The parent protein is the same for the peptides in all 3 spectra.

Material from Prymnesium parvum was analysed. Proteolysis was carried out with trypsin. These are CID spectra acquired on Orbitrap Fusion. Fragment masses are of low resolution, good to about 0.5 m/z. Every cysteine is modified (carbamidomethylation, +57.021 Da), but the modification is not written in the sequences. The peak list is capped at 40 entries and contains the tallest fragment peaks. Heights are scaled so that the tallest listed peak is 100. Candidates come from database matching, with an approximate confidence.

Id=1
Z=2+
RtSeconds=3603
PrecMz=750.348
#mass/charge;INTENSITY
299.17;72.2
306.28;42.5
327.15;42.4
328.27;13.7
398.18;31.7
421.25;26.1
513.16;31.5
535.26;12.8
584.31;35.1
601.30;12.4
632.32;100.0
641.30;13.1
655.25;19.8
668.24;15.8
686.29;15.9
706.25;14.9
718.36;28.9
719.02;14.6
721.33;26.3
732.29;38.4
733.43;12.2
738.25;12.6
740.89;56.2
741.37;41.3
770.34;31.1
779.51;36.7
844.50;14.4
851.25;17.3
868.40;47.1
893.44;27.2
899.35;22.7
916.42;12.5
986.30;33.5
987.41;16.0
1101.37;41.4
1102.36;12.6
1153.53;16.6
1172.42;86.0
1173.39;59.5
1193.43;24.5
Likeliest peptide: M(ox)AQM(ox)LNFPTTASR
Est. probability: 99%
Matched peaks: 535.26 (y5); 632.32 (y6); 779.51 (y7); 893.44 (y8); 1153.53 (y10); 641.30 (y11++); 721.33 (b6); 868.40 (b7); 740.89 (precursor-H2O++)

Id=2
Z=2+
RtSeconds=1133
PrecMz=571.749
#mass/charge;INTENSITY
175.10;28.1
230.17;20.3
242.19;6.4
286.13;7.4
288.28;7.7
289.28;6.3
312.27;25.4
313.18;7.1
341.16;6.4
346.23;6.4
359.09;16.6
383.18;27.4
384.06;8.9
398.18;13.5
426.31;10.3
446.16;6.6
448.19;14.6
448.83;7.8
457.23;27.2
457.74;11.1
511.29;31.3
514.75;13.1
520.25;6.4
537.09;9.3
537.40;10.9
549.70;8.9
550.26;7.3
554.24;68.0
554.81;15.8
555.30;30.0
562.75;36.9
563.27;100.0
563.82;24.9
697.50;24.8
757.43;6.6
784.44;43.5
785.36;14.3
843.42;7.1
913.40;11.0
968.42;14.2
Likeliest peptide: NDESWQAHR
Est. probability: 99%
Matched peaks: 175.10 (y1); 312.27 (y2); 383.18 (y3); 511.29 (y4); 697.50 (y5); 784.44 (y6); 913.40 (y7); 457.23 (y7++); 514.75 (y8++); 230.17 (b2); 359.09 (b3); 446.16 (b4); 968.42 (b8); 341.16 (b3-H2O); 562.75 (precursor-H2O++); 384.06 (y3 isotope); 785.36 (y6 isotope)

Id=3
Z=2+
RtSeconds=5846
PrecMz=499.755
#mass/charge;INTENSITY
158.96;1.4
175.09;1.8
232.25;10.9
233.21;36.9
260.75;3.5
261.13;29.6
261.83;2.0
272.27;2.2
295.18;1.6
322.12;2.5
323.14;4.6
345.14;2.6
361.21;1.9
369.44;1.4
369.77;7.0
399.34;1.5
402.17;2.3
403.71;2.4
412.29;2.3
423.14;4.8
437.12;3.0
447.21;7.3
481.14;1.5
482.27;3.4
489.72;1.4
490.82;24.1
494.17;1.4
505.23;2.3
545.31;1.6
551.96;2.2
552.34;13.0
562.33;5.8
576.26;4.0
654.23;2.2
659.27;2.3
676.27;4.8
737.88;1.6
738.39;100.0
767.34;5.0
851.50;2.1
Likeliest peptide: FLWETFR
Est. probability: 99%
Matched peaks: 175.09 (y1); 322.12 (y2); 423.14 (y3); 552.34 (y4); 738.39 (y5); 369.77 (y5++); 851.50 (y6); 261.13 (b2); 447.21 (b3); 576.26 (b4); 659.27 (b5-H2O); 233.21 (a2); 490.82 (precursor-H2O++)

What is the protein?
Eukaryotic translation initiation factor 3 subunit A (AB1Y20_015703, A0AB34JZA6).

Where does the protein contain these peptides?
FLWETFR (159-165), MAQMLNFPTTASR (360-372), NDESWQAHR (907-915).

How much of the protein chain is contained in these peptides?
Residues covered: 29; residues in the protein: 1132; coverage: 3%.